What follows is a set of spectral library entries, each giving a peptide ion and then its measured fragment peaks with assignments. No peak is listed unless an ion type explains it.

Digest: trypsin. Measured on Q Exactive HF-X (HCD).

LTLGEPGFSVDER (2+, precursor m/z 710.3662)
120.083 = 11.3 = immonium F; 175.122 = 13.9 = y1; 187.147 = 16.3 = a2; 197.131 = 12.6 = b2-18; 215.142 = 26.0 = b2; 272.164 = 7.8 = int TLG
300.159 = 23.3 = int LGE; 304.165 = 21.9 = y2; 310.217 = 11.2 = b3-18; 385.251 = 5.7 = b4; 401.209 = 11.4 = int TLGE; 453.725 = 19.6 = y8^2+
486.296 = 6.3 = a5; 514.294 = 5.1 = b5; 605.301 = 7.9 = y5; 809.386 = 13.8 = y7; 906.443 = 100.0 = y8; 1035.489 = 5.8 = y9
1092.509 = 23.4 = y10; 1205.594 = 11.7 = y11
Assignment confidence: secure, 99%

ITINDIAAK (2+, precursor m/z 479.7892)
129.104 = 58.1 = y1-18; 130.088 = 29.4 = y1-17; 147.115 = 69.7 = y1; 187.147 = 100.0 = a2; 197.131 = 18.8 = b2-18; 215.142 = 59.4 = b2
218.153 = 13.1 = y2; 289.191 = 30.9 = y3; 343.166 = 25.6 = int IND; 402.277 = 19.3 = y4; 414.203 = 12.9 = int NDIA; 444.215 = 10.7 = int TIND
517.304 = 13.7 = y5; 614.326 = 8.3 = y6-17; 631.349 = 64.0 = y6; 744.435 = 88.2 = y7; 845.485 = 94.1 = y8
Assignment confidence: secure, 99%

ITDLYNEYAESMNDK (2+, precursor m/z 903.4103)
129.104 = 10.4 = y1-18; 136.077 = 28.5 = immonium Y; 147.115 = 12.3 = y1; 187.147 = 33.0 = a2; 197.131 = 8.5 = b2-18; 201.126 = 13.5 = int DL-28
215.141 = 32.0 = b2; 217.085 = 9.3 = int TD; 229.121 = 5.6 = int DL; 244.096 = 7.6 = int NE; 249.163 = 9.2 = int LY-28; 262.144 = 10.5 = y2
277.159 = 7.8 = int LY; 312.160 = 41.7 = b3-18; 330.170 = 100.0 = b3; 376.186 = 21.6 = y3; 407.164 = 8.8 = int YNE; 415.261 = 24.1 = a4
443.254 = 20.7 = b4; 493.235 = 16.4 = int TDLY; 507.228 = 11.3 = y4; 594.263 = 44.9 = y5; 606.321 = 9.7 = b5; 705.292 = 6.4 = y6-18
723.308 = 30.5 = y6; 794.349 = 43.7 = y7; 849.397 = 6.7 = b7; 957.408 = 53.2 = y8; 1086.458 = 30.6 = y9; 1200.502 = 72.2 = y10
1363.569 = 50.2 = y11; 1476.647 = 10.8 = y12; 1591.685 = 18.4 = y13
Assignment confidence: secure, 99%

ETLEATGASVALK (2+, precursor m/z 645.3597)
102.057 = 13.8 = a1; 129.104 = 5.7 = y1-18; 130.088 = 6.3 = y1-17; 147.115 = 15.9 = y1; 173.094 = 5.1 = int AT; 187.147 = 14.0 = int TL-28
201.090 = 4.8 = int EA; 203.105 = 19.4 = a2; 213.090 = 56.0 = b2-18; 215.142 = 25.5 = int TL; 231.101 = 33.8 = b2; 243.137 = 49.5 = int LE
258.149 = 3.4 = int ASV; 260.200 = 12.1 = y2; 284.128 = 4.5 = int EAT-18; 302.140 = 3.2 = int EAT; 314.175 = 13.7 = int LEA; 315.173 = 3.1 = int GASV
326.175 = 50.1 = b3-18; 331.238 = 27.6 = y3; 344.185 = 13.5 = b3; 373.730 = 3.5 = y8^2+; 400.241 = 3.4 = y9-18^2+; 415.225 = 5.0 = int TLEA
430.307 = 7.3 = y4; 455.220 = 22.8 = b4-18; 473.231 = 6.3 = b4; 517.342 = 18.5 = y5; 521.307 = 3.5 = y11-18^2+; 526.256 = 8.1 = b5-18
588.380 = 10.2 = y6; 746.450 = 81.9 = y8; 799.476 = 12.0 = y9-18; 817.488 = 100.0 = y9; 928.521 = 14.7 = y10-18; 946.533 = 60.1 = y10
1059.618 = 24.3 = y11
Assignment confidence: secure, 99%